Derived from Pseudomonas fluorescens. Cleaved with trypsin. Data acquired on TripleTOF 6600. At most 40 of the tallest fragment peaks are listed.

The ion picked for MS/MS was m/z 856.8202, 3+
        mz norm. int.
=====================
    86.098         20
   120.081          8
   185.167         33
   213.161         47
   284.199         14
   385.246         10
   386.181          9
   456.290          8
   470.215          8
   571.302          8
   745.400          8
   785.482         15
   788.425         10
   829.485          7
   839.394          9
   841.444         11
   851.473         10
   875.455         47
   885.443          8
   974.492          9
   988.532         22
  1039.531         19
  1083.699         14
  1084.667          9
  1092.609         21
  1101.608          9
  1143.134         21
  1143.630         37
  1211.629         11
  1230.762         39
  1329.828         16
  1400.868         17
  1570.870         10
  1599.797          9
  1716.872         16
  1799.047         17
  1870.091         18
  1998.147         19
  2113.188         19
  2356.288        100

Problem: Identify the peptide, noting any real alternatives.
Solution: VLATADQAAAQQAVFGIQNALKLVK
Confidence in the match: near certain, 99%

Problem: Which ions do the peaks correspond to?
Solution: y10 (1083.70) | y11 (1230.76) | y12 (1329.83) | y13 (1400.87) | y17 (1799.05) | y18 (1870.09) | y19 (1998.15) | y20 (2113.19) | y21^2 (1092.61) | y22^2 (1143.13) | y23 (2356.29) | b2 (213.16) | b3 (284.20) | b4 (385.25) | b5 (456.29) | b6 (571.30) | b9 (841.44) | a2 (185.17) | imm(L/I) (86.10) | imm(F) (120.08) | y22^2 13C (1143.63)

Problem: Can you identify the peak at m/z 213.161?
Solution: The annotation at m/z 213.161 is b2, which stands for the first 2 residues (VL), charge 1+.

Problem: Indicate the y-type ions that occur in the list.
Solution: y10, y11, y12, y13, y17, y18, y19, y20, y21, y22 and y23.